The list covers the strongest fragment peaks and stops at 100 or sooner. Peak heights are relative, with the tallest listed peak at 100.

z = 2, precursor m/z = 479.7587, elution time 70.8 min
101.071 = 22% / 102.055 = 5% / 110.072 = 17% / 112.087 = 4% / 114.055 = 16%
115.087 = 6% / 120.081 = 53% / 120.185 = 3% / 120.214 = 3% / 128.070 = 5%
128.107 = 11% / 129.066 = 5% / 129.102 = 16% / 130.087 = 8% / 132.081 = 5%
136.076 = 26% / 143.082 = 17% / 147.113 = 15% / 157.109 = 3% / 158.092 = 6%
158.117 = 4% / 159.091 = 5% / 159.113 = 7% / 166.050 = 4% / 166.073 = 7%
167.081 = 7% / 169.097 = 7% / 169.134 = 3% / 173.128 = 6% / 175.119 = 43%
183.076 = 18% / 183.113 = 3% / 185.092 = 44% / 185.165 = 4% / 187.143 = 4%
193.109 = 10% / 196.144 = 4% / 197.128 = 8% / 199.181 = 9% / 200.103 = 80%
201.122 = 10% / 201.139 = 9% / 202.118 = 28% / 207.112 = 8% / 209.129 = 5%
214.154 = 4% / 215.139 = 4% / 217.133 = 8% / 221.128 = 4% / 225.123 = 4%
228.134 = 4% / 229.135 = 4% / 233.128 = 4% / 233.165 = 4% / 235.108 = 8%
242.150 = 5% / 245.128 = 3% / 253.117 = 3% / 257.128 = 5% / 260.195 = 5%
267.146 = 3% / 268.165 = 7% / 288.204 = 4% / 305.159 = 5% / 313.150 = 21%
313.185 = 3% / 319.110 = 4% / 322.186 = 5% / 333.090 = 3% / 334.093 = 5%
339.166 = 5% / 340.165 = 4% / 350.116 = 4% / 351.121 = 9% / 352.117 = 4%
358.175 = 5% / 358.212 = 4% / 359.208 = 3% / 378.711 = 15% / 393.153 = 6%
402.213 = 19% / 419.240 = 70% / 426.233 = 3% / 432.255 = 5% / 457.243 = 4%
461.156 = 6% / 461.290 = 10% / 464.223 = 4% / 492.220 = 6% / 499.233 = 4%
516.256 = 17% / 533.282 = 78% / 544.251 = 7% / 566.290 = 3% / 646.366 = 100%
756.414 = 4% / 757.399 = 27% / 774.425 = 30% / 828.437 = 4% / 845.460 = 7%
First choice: [Acetyl]-AAQLNPFR
Match confidence: 0.99
Calculated mass: 957.5032 Da | Backbone bonds with an ion: 7 of 7 | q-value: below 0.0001 | Protein match: Mitochondrial ribosome-associated GTPase 1 (CG17141, Q9VCU5) | Protein's organism: Drosophila melanogaster | Measured neutral mass: 957.503 Da | Order taken from the database: none
Matched peaks: 175.119 y1 +R, 322.186 y2 +F, 419.240 y3 +P, 533.282 y4 +N, 267.146 y4²⁺, 646.366 y5 +L, 774.425 y6 +Q, 845.460 y7 +A, 114.055 b1 +[Acetyl]-A, 185.092 b2 +A, 313.150 b3 +Q, 426.233 b4 +L, 157.109 y1-H2O, 158.092 y1-NH3, 305.159 y2-NH3, 402.213 y3-NH3, 516.256 y4-NH3, 757.399 y6-NH3, 828.437 y7-NH3, 167.081 b2-H2O, 200.103 AQ internal, 214.154 QL-CO internal, 217.133 PF-CO internal, 228.134 LN internal, 242.150 QL internal, 245.128 PF internal, 313.185 AQL internal, 101.071 Q immonium, 112.087 R-NH3 immonium, 120.081 F immonium

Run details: Source species: Drosophila melanogaster. The protease here was trypsin. Mass spectrometer: Q Exactive. Fragmentation method: HCD.